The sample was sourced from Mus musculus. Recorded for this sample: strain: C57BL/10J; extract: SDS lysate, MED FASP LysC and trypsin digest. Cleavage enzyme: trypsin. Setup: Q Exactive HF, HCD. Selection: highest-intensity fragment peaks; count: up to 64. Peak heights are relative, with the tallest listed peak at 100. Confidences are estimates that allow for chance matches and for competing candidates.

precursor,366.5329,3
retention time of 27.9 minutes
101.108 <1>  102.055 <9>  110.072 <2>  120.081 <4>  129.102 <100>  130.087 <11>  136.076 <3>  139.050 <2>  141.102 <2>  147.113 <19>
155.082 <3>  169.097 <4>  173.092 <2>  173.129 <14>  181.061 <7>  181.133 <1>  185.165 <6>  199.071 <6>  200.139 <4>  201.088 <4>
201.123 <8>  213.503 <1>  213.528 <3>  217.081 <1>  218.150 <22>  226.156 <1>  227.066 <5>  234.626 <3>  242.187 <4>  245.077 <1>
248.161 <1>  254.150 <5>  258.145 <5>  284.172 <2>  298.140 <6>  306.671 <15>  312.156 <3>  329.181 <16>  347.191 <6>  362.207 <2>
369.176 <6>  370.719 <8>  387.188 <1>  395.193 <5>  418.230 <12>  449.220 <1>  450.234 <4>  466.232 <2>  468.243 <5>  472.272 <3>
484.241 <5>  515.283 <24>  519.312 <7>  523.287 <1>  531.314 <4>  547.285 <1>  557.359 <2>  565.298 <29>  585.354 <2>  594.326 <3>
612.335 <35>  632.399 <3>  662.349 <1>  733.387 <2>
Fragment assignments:
ion	m/z
y1 +K	147.113
y2 +A	218.150
y3 +E	347.191
y4 +A	418.230
y5 +P	515.283
y5++	258.145
y6 +P	612.335
y6++	306.671
y7++ +K	370.719
b2 +ED	245.077
y1-H2O	129.102
y1-NH3	130.087
y2-H2O	200.139
y2-NH3	201.123
y3-H2O	329.181
y6-H2O	594.326
y7-NH3++	362.207
b2-H2O	227.066
b4-H2O	468.243
b4-H2O++	234.626
b5-H2O	565.298
b6-H2O	662.349
b7-H2O	733.387
a1	102.055
a2	217.081
int. PA-CO	141.102
int. PA	169.097
int. AE-CO	173.092
int. AE	201.088
int. KP	226.156
int. IK	242.187
int. PAE	298.140
int. PAEA	369.176
int. PPAE	395.193
int. PPAEA	466.232
imm. K	101.108
Sequence: EDIKPPAEAK
Match probability: 99%
Elemental formula: C48H80N12O17 | Monoisotopic mass: 1096.5764 Da | Mass error: +0.4 ppm | Explained intensity: 80% | Source protein: Neurofilament heavy polypeptide (Nefh, P19246) | Protein positions: 799-808 | Species: Mus musculus | Precursor neutral mass: 1096.577 Da